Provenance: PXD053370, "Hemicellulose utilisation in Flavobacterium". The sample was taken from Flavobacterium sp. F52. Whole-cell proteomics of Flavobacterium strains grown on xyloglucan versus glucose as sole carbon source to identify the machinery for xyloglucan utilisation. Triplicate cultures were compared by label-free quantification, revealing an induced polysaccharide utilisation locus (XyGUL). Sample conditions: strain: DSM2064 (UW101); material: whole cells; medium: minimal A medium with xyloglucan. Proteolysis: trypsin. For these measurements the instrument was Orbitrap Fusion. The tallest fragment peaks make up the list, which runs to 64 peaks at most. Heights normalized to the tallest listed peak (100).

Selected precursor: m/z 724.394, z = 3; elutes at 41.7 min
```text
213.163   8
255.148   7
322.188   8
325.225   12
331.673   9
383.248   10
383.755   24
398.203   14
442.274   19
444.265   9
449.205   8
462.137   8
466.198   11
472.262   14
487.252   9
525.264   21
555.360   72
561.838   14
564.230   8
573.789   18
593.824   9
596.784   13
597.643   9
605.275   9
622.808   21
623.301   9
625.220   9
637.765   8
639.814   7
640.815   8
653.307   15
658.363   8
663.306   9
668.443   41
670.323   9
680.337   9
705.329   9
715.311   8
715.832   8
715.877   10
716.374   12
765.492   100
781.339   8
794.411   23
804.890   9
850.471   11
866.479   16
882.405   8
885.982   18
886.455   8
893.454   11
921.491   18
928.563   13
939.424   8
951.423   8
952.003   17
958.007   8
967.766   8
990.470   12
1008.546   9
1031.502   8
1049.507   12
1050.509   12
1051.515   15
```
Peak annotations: 255.148 is y2-NH3 | 322.188 is internal-AIH | 383.248 is y7 2+ | 442.274 is y4 | 444.265 is a5 | 472.262 is b5 | 525.264 is b10 2+ | 555.360 is y5 | 561.838 is y10 2+ | 573.789 is b11 2+ | 668.443 is y6 | 716.374 is y13-H2O 2+ | 765.492 is y7 | 850.471 is y15 2+ | 885.982 is y16 2+ | 928.563 is y8 | 1031.502 is b10-H2O | 1049.507 is b10 | 1050.509 is b10 iso1 | 1051.515 is b10 iso2
Candidate sequences:
  GVLMAIHPDDPPYPILGLPR (confidence 0.90)
Molecular formula: C101H159N25O26S
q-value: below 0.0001
Order taken from the database: G1-M4, I6-D10, G17-R20